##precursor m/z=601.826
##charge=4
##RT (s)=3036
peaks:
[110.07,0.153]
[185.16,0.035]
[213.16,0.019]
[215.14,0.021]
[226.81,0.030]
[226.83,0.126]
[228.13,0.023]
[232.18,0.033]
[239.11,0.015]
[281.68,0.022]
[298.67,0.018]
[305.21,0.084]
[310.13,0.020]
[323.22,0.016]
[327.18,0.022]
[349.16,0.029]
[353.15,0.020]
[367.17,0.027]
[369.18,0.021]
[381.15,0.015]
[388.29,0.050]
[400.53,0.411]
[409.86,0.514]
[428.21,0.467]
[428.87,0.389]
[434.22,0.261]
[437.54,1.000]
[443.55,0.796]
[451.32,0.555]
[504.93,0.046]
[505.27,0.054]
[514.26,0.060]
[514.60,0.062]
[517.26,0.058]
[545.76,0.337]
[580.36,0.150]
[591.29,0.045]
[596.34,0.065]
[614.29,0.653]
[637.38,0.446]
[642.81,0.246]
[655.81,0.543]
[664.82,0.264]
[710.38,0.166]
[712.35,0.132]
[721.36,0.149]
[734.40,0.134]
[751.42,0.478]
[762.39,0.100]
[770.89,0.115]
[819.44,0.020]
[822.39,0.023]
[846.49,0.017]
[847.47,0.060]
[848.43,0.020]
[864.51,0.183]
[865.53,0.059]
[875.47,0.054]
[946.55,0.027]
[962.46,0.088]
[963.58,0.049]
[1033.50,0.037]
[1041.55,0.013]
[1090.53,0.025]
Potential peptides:
* (tmtpro)-YQGGHN(deam)AGHTLVINGEK(tmtpro), probability 95%
Mods: a TMTpro tag on the N-terminus, deamidation on N6 and a TMTpro tag on K17 | Bonds covered: 13 of 16 | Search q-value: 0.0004 | Order not shown by the fragments: Y1-Q2, H5-N6
Peak identities:
451.32	y1
580.36	y2
637.38	y3
751.42	y4
864.51	y5
963.58	y6
596.34	b2
710.38	b4
962.46	b6
1033.50	b7
517.26	b7++
1090.53	b8
545.76	b8++
614.29	b9++
409.86	b9+++
664.82	b10++
443.55	b10+++
721.36	b11++
770.89	b12++
514.26	b12+++
281.68	y2-H2O++
734.40	y4-NH3
846.49	y5-H2O
946.55	y6-NH3
655.81	b10-H2O++
712.35	b11-H2O++
185.16	int(LV-CO)
213.16	int(LV)
215.14	int(TL)
228.13	int(IN)
239.11	int(HT)
367.17	int(AGHT)
381.15	int(GHN(deam)A)
110.07	imm H
305.21	intact tag
514.60	b12+++ isotope

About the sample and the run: The protease here was trypsin. Measurements were performed with Orbitrap Fusion Lumos as the instrument.